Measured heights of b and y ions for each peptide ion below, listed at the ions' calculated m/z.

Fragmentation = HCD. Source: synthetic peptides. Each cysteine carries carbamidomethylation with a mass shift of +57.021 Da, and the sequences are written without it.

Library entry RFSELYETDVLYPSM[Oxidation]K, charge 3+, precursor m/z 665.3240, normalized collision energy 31
1353.668   11 = b11
1240.584   22 = b10
1141.516   78 = b9
1069.523   7 = y9
1026.489   9 = b8
968.476   11 = y8
925.441   33 = b7
853.449   10 = y7
796.399   50 = b6
754.380   39 = y6
641.296   61 = y5
633.336   67 = b5
620.796   2 = b10²⁺
520.251   17 = b4
513.748   3 = b8²⁺
478.233   100 = y4
463.224   10 = b7²⁺
381.180   11 = y3
321.152   3 = y5²⁺
294.148   6 = y2
147.113   14 = y1

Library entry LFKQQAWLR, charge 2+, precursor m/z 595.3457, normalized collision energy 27
1076.600   3 = y8
1015.572   3 = b8
929.532   36 = y7
902.488   3 = b7
801.437   68 = y6
716.409   3 = b6
673.378   32 = y5
645.372   3 = b5
545.319   16 = y4
538.804   47 = y8²⁺
517.313   13 = b4
474.282   11 = y3
465.269   100 = y7²⁺
401.222   1 = y6²⁺
389.255   5 = b3
288.203   7 = y2
261.160   11 = b2
175.119   9 = y1

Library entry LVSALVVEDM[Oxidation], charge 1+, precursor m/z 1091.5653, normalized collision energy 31
721.344   4 = y6
682.450   9 = b7
608.260   9 = y5
583.381   56 = b6
509.191   25 = y4
484.313   100 = b5
410.123   13 = y3
371.229   99 = b4
300.192   7 = b3
281.080   41 = y2
213.160   21 = b2
166.053   12 = y1

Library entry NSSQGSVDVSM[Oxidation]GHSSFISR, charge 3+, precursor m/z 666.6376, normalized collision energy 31
1338.611   12 = y12
1223.584   8 = y11
1124.515   38 = y10
1037.483   13 = y9
942.431   5 = y18²⁺
898.915   20 = y17²⁺
890.448   39 = y8
855.399   9 = y16²⁺
833.426   14 = y7
791.370   100 = y15²⁺
762.859   28 = y14²⁺
719.343   27 = y13²⁺
696.367   42 = y6
669.809   52 = y12²⁺
612.296   34 = y11²⁺
609.336   14 = y5
562.761   28 = y10²⁺
522.303   11 = y4
519.245   11 = y9²⁺
445.728   4 = y8²⁺
417.217   4 = y7²⁺
375.235   3 = y3
262.151   16 = y2
202.082   61 = b2
175.119   10 = y1

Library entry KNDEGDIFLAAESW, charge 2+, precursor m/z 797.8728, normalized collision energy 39
1174.574   2 = b11
1103.537   5 = b10
1032.500   17 = b9
919.416   73 = b8
772.347   49 = b7
659.263   33 = b6
563.246   1 = y5
544.236   6 = b5
516.753   5 = b9²⁺
487.215   4 = b4
460.211   7 = b8²⁺
421.172   2 = y3
358.172   9 = b3
292.129   95 = y2
243.145   7 = b2
205.097   100 = y1

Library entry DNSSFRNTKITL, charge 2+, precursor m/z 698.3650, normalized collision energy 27
1163.580   10 = b10
1079.621   2 = y9
1050.496   24 = b9
992.589   2 = y8
922.401   14 = b8
845.520   2 = y7
707.311   3 = b6
640.852   15 = y11²⁺
632.818   40 = b11²⁺
583.830   3 = y10²⁺
582.294   100 = b10²⁺
540.314   2 = y9²⁺
525.752   17 = b9²⁺
474.329   2 = y4
461.704   1 = b8²⁺
346.234   6 = y3
317.109   4 = b3
233.150   24 = y2
230.077   11 = b2
132.102   1 = y1

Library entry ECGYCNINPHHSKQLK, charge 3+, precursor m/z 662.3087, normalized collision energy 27
1088.596   4 = y9
974.553   16 = y8
928.438   5 = y15²⁺
919.907   3 = b15²⁺
877.500   4 = y7
848.423   88 = y14²⁺
819.912   20 = y13²⁺
740.441   8 = y6
738.380   100 = y12²⁺
658.365   39 = y11²⁺
603.382   10 = y5
601.344   13 = y10²⁺
544.802   23 = y9²⁺
487.780   24 = y8²⁺
439.254   11 = y7²⁺
388.255   4 = y3
370.724   5 = y6²⁺
347.102   4 = b3
290.081   15 = b2
260.197   3 = y2
147.113   9 = y1

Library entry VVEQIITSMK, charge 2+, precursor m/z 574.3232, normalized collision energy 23
1048.571   12 = y9
949.502   100 = y8
820.460   25 = y7
783.461   2 = b7
692.401   18 = y6
682.413   4 = b6
579.317   22 = y5
569.329   7 = b5
524.789   7 = y9²⁺
475.255   11 = y8²⁺
466.233   19 = y4
456.245   6 = b4
365.185   8 = y3
328.187   7 = b3
199.144   39 = b2
147.113   5 = y1

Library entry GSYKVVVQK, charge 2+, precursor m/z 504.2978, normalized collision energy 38
863.535   5 = y7
861.483   1 = b8
733.424   22 = b7
700.472   32 = y6
634.356   84 = b6
572.377   63 = y5
535.287   100 = b5
475.787   5 = y8²⁺
473.308   42 = y4
436.219   21 = b4
432.271   7 = y7²⁺
374.240   60 = y3
350.739   12 = y6²⁺
308.124   6 = b3
275.171   51 = y2
147.113   73 = y1
145.061   14 = b2